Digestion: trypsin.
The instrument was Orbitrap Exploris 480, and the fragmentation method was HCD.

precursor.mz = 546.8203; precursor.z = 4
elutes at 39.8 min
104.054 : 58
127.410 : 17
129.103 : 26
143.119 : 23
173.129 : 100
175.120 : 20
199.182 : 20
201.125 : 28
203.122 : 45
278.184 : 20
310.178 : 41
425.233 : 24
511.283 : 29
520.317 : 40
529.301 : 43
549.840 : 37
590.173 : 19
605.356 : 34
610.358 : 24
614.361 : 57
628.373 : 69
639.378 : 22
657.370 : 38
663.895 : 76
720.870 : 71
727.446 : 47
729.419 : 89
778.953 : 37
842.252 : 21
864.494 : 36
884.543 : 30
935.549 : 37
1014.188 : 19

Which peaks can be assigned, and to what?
{"y2 +YK": 310.178, "y4 +PL": 520.317, "y5 +H": 657.370, "y7 +VK": 884.543, "y9(2+) +TL": 549.840, "y10(2+) +E": 614.361, "y11(2+) +V": 663.895, "y12(2+) +M": 729.419, "y13(2+) +V": 778.953, "y16(2+) +TIV": 935.549, "b5": 529.301, "b6 +V": 628.373, "b7 +V": 727.446, "y1-18": 129.103, "y10-18(2+)": 605.356, "b6-18": 610.358, "imm M": 104.054}

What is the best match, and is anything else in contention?
#1 ADKTIVVMVETLVKHPLYK (very strong)